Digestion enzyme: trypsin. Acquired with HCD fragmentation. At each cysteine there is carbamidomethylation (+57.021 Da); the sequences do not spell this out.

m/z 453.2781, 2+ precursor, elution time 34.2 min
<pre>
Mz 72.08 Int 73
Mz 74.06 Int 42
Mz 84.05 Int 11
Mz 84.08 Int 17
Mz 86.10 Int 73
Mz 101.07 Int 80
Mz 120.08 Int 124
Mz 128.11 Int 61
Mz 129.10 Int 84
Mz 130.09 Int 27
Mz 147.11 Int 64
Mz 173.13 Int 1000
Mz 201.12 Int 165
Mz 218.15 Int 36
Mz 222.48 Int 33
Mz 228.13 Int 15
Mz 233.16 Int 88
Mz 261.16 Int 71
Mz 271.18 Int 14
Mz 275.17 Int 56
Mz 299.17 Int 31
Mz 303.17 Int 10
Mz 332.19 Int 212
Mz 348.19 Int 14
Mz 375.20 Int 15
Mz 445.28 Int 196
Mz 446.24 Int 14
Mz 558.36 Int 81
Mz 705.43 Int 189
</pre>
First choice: TVFLIGGAK
Confidence: 99%
Other contenders: nothing close
Formula: C43H72N10O11; Precursor mass error: +3.8 ppm; Explained intensity: 92%; Bonds covered: 7 of 8; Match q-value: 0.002; Measured neutral mass: 904.542 Da; Order not fixed by the main ion series: T1-V2
Interpreted peaks:
  147.11 y1
  218.15 y2
  275.17 y3
  332.19 y4
  445.28 y5
  558.36 y6
  705.43 y7
  201.12 b2
  348.19 b3
  129.10 y1-H2O
  130.09 y1-NH3
  74.06 a1
  173.13 a2
  228.13 int IGG
  233.16 int FL-CO
  261.16 int FL
  299.17 int IGGA
  72.08 V immonium
  84.08 K-NH3 immonium
  86.10 L/I immonium
  120.08 F immonium